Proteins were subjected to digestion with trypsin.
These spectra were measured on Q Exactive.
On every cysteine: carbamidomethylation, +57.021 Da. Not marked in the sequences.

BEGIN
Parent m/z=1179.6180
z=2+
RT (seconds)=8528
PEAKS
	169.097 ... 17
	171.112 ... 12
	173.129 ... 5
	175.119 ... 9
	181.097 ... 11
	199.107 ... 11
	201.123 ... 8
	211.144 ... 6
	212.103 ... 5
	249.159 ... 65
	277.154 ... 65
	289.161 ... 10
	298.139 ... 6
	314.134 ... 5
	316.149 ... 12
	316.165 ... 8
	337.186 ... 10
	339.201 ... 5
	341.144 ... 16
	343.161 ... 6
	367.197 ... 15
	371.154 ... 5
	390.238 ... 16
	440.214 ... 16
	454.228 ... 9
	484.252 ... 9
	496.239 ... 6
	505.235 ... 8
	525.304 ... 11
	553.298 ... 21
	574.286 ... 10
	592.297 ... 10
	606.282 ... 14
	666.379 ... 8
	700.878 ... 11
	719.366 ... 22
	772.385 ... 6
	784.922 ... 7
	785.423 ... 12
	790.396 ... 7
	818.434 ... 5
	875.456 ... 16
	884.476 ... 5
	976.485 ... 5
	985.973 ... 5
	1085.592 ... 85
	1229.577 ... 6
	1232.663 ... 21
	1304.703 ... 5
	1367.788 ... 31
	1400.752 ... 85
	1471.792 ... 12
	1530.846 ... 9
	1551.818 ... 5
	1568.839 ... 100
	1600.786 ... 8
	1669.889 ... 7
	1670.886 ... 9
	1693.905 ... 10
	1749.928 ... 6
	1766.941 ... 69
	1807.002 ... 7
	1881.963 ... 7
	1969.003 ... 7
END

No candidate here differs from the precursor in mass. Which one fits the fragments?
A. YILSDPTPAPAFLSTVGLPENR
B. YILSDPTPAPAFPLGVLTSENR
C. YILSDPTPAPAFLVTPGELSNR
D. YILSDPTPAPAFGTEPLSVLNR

B fits best.

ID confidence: very strong
Fragment matches: 1568.839 is y15, 1085.592 is y10, 1400.752 is y13, 1766.941 is y17, 277.154 is b2, 249.159 is a2, 719.366 is y6, 1232.663 is y11, 169.097 is internal PA, 875.456 is y8, 390.238 is b3, 367.197 is internal PTPA, 606.282 is y5, 171.112 is internal LG, 316.149 is internal LSD, 785.423 is y15 2+ 13C, 1471.792 is y14, 700.878 is y13 2+, 181.097 is internal PT-H2O, 199.107 is internal PT, 289.161 is y2, 337.186 is internal PAPA, 574.286 is b5-H2O, 592.297 is b5, 175.119 is y1, 1670.886 is y16 13C, 484.252 is internal PAPAF, 316.165 is internal PAF, 505.235 is y4, 201.123 is internal LS, 784.922 is y15 2+, 1669.889 is y16, 1969.003 is y19, 790.396 is b7, 1881.963 is y18, 1749.928 is y17-NH3, 211.144 is internal PL, 772.385 is b7-H2O, 298.139 is internal LSD-H2O, 314.134 is internal DPT, 818.434 is y7, 1551.818 is y15-NH3, 173.129 is internal LS-CO, 976.485 is y19-NH3 2+